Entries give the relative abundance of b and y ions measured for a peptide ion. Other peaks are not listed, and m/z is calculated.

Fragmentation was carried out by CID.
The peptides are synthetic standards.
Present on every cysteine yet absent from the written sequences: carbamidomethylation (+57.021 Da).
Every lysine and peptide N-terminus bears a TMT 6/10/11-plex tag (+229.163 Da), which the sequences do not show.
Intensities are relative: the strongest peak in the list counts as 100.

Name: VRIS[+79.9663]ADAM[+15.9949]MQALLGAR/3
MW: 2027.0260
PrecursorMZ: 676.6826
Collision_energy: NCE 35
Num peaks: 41
243.1735 6 b2^2
246.1561 1 y2
299.7155 1 b3^2
303.1775 10 y3
329.2386 3 b1
364.7243 2 y7^2
383.2147 3 b4^2
416.2616 12 y4
418.7333 5 b5^2
430.2446 1 y8^2
476.2467 42 b6^2
485.3397 2 b2
503.7623 3 y9^2
511.7653 24 b7^2
529.3456 18 y5
539.2808 2 y10^2
585.2830 7 b8^2
596.7943 88 y11^2
598.4238 100 b3
600.3828 15 y6
632.3129 10 y12^2
650.8032 33 b9^2
714.8325 9 b10^2
715.8120 5 y13^2
728.4413 12 y7
750.3511 18 b11^2
765.4222 3 b4
772.3541 2 y14^2
806.8931 13 b12^2
836.4593 18 b5
850.4046 4 y15^2
859.4818 5 y8
863.4352 15 b13^2
891.9459 12 b14^2
927.4644 10 b15^2
951.4862 2 b6
1006.5172 10 y9
1022.5233 1 b7
1077.5543 27 y10
1192.5813 3 y11
1263.6184 4 y12

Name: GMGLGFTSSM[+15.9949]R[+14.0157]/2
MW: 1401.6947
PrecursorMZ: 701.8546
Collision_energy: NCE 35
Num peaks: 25
287.1917 31 b1
306.1445 1 y5^2
336.1700 5 y2
379.6787 4 y6^2
408.1895 2 y7^2
418.2321 48 b2
423.2020 8 y3
464.7315 5 y8^2
475.2536 50 b3
493.2422 10 y9^2
510.2341 8 y4
558.7625 14 y10^2
588.3377 100 b4
611.2817 19 y5
645.3591 74 b5
758.3502 14 y6
792.4276 91 b6
815.3716 58 y7
893.4752 73 b7
928.4557 27 y8
980.5073 41 b8
985.4772 47 y9
1067.5393 46 b9
1116.5176 32 y10
1214.5747 66 b10

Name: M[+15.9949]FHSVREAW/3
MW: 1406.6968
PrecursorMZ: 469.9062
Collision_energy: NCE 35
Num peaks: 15
205.0972 7 y1
276.1343 3 y2
331.1701 13 b3^2
374.6861 6 b4^2
377.2056 4 b1
442.7223 100 y7^2
502.2709 4 b6^2
524.2740 6 b2
561.2780 4 y4
566.7922 15 b7^2
602.3107 57 b8^2
660.3464 7 y5
661.3329 3 b3
747.3784 25 y6
748.3650 10 b4

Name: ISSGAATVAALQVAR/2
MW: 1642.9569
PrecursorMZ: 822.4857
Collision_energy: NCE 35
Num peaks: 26
343.2543 29 b1
345.2245 2 y3
430.2863 12 b2
473.2831 6 y4
500.3009 1 y10^2
517.3184 12 b3
574.3398 20 b4
586.3671 7 y5
645.3769 27 b5
657.4042 13 y6
716.4140 29 b6
728.4413 23 y7
827.5098 5 y8
916.5301 15 b8
928.5574 28 y9
987.5672 18 b9
999.5945 29 y10
1058.6044 23 b10
1070.6317 14 y11
1127.6531 29 y12
1171.6884 16 b11
1214.6852 30 y13
1299.7469 9 b12
1301.7172 100 y14
1398.8154 4 b13
1469.8525 8 b14

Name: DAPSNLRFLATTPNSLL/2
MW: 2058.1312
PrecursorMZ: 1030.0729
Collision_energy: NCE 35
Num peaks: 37
345.1971 59 b1
416.2343 24 b2
513.2870 5 b3
543.3137 32 y5
565.8114 2 b8^2
600.3190 4 b4
622.3535 8 b9^2
644.3614 13 y6
657.8720 12 b10^2
708.3959 11 b11^2
714.3620 19 b5
730.4170 1 y13^2
745.4091 15 y7
758.9197 29 b12^2
807.4460 4 b13^2
816.4462 6 y8
822.4594 1 y15^2
827.4460 13 b6
857.9780 3 y16^2
864.4675 54 b14^2
907.9836 100 b15^2
929.5302 4 y9
964.5256 86 b16^2
983.5472 13 b7
1076.5986 2 y10
1130.6156 7 b8
1232.6997 13 y11
1243.6996 29 b9
1314.7367 30 b10
1345.7838 9 y12
1415.7844 25 b11
1459.8268 5 y13
1516.8322 49 b12
1546.8588 6 y14
1643.9115 48 y15
1714.9486 63 y16
1727.9279 2 b14

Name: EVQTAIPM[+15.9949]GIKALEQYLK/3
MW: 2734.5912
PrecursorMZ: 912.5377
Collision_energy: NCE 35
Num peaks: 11
376.2757 20 y1
586.3398 20 b3
725.9553 20 y8^2
758.4246 60 b5
780.4817 40 y4
871.5087 100 b6
933.0522 60 y12^2
978.5656 20 b14^2
1022.6083 20 y6
1093.6455 20 y7
1189.2001 20 y17^2

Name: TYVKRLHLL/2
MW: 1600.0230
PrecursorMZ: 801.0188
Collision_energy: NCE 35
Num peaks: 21
331.2179 7 b1
382.2449 5 y3
475.8074 2 b4^2
494.2812 9 b2
495.3289 3 y4
504.8476 3 y6^2
553.8580 16 b5^2
554.3818 13 y7^2
593.3496 8 b3
610.4000 10 b6^2
635.9135 12 y8^2
651.4301 10 y5
678.9294 100 b7^2
735.4715 59 b8^2
950.6075 8 b4
1008.6879 13 y6
1106.7086 7 b5
1107.7563 13 y7
1219.7927 6 b6
1270.8197 14 y8
1356.8516 1 b7

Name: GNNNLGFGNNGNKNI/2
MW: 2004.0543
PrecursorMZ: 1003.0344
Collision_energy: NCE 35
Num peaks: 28
401.2346 7 b2
515.2775 10 b3
530.2908 1 y8^2
603.4027 7 y3
603.8251 3 y9^2
629.3204 23 b4
632.3358 1 y10^2
717.4457 7 y4
742.4045 32 b5
745.8993 3 y12^2
774.4671 16 y5
799.4260 26 b6
802.9208 5 y13^2
859.9422 5 y14^2
880.4656 31 b13^2
888.5101 14 y6
937.4871 100 b14^2
946.4944 57 b7
1059.5745 26 y8
1117.5588 9 b9
1206.6428 7 y9
1231.6017 11 b10
1263.6643 36 y10
1288.6232 6 b11
1376.7484 10 y11
1402.6661 10 b12
1490.7913 3 y12
1718.8772 2 y14

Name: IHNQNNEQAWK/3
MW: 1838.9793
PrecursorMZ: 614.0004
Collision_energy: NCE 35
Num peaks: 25
297.6817 2 b3^2
343.2543 4 b1
361.7110 5 b4^2
376.2757 46 y1
418.7325 9 b5^2
475.7539 19 b6^2
480.3132 11 b2
540.2752 60 b7^2
559.7932 4 y7^2
562.3550 72 y2
594.3561 16 b3
604.3045 51 b8^2
623.8225 4 y8^2
633.3922 53 y3
639.8231 100 b9^2
680.8440 5 y9^2
722.4147 4 b4
732.8627 11 b10^2
749.3734 4 y10^2
761.4507 23 y4
836.4576 4 b5
890.4933 7 y5
950.5005 2 b6
1004.5363 2 y6
1079.5431 4 b7

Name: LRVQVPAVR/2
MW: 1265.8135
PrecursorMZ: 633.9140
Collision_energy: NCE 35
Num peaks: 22
274.1874 2 y2
335.2057 2 y6^2
343.2543 13 b1
345.2245 23 y3
363.7448 5 b4^2
413.2790 8 b5^2
442.2773 21 y4
461.8054 18 b6^2
462.7905 9 y8^2
497.3240 36 b7^2
499.3554 19 b2
541.3456 11 y5
546.8582 52 b8^2
598.4238 12 b3
669.4042 12 y6
726.4824 11 b4
768.4727 46 y7
825.5508 31 b5
922.6036 21 b6
924.5737 4 y8
993.6407 23 b7
1092.7091 100 b8

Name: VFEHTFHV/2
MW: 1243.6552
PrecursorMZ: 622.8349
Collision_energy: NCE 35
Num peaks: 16
255.1452 18 y2
329.2386 3 b1
371.7079 1 b4^2
402.2136 6 y3
422.2318 8 b5^2
476.3070 2 b2
495.7660 5 b6^2
503.2613 5 y4
564.2954 100 b7^2
605.3496 18 b3
640.3202 5 y5
742.4086 12 b4
769.3628 1 y6
843.4562 18 b5
916.4312 3 y7
990.5247 40 b6

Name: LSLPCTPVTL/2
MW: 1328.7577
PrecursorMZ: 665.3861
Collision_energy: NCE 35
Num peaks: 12
233.1496 14 y2
343.2543 5 b1
429.2708 63 y4
430.2863 16 b2
530.3184 9 y5
543.3704 100 b3
787.4019 60 y7
800.4538 9 b5
900.4859 7 y8
901.5015 91 b6
987.5179 5 y9
1097.6227 40 b8

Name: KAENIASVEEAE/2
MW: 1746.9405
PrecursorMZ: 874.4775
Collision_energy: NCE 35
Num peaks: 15
543.3396 100 b6^2
587.4281 16 b1
636.3898 7 b8^2
658.4652 2 b2
700.9111 29 b9^2
765.4324 46 b10^2
787.5078 4 b3
800.9510 30 b11^2
847.4044 2 y8
901.5507 2 b4
1014.6348 4 b5
1085.6719 5 b6
1172.7040 2 b7
1271.7723 3 b8
1400.8149 1 b9